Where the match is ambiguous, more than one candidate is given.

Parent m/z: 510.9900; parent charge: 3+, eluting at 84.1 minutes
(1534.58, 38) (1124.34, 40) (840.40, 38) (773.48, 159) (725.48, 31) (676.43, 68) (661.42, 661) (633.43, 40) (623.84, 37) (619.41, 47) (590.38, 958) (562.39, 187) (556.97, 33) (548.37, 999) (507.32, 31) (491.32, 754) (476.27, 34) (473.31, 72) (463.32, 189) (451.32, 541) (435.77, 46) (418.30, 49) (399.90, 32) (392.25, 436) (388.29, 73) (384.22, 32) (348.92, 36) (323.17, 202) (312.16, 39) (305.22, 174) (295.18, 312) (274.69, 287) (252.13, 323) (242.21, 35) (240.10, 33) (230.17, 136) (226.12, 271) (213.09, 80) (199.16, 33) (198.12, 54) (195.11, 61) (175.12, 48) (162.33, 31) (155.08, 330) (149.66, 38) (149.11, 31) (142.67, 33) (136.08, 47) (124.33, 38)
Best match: (+304.21)-SVVAPPGAPK(+304.21) - 99%
Calculated mass: 1529.9427 Da; Mass error: +3.6 ppm; Explained intensity: 82%; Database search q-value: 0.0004; From protein: G1 to S phase transition 1 (Gspt1, M0RC00); Location: 199-208; Organism: Rattus norvegicus; Neutral mass: 1529.948 Da; Order not shown by the fragments: none
Fragment ions: 155.08 is int(PG), 195.11 is int(PP), 226.12 is int(PGA), 252.13 is int(PPG), 274.69 is y2++, 305.22 is tag ion, 323.17 is int(APPG), 392.25 is b1, 435.77 is y6++, 451.32 is y1, 463.32 is a2, 473.31 is b2-H2O, 491.32 is b2, 548.37 is y2, 562.39 is a3, 590.38 is b3, 619.41 is y3, 633.43 is a4, 661.42 is b4, 676.43 is y4, 773.48 is y5

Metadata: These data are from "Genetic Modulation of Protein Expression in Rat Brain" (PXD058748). Derived from Rattus norvegicus. Sample details: material: whole brain. Digestion: trypsin. Instrument used: Orbitrap Fusion. Fragmentation used: HCD.